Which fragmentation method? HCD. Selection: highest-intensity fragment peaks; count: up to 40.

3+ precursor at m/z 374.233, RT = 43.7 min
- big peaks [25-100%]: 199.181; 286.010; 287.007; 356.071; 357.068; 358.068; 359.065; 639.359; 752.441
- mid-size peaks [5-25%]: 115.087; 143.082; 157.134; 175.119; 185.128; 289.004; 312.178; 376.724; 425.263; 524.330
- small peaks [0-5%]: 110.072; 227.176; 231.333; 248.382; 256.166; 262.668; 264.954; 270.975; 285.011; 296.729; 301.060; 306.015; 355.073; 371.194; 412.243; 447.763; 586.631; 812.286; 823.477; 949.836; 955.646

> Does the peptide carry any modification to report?
Nope.

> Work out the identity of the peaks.
639.359 is y5, 199.181 is a2, 752.441 is y6, 524.330 is y4, 425.263 is y3, 175.119 is y1, 312.178 is y2, 376.724 is y6++, 823.477 is y7, 447.763 is y8++, 227.176 is b2, 412.243 is y7++, 256.166 is internal IAA, 110.072 is imm(H), 262.668 is y4++, 371.194 is internal AALD

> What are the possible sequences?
{"LIAALDVLHR": "confident, 99%"}

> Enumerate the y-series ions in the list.
y1, y2, y3, y4, y5, y6, y7 and y8.

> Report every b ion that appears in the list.
b2.

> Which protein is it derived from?
Ubiquitin carboxyl-terminal hydrolase 27 (USP27X, A6NNY8), residues 169 to 178 (other genes whose proteins hold it: 1).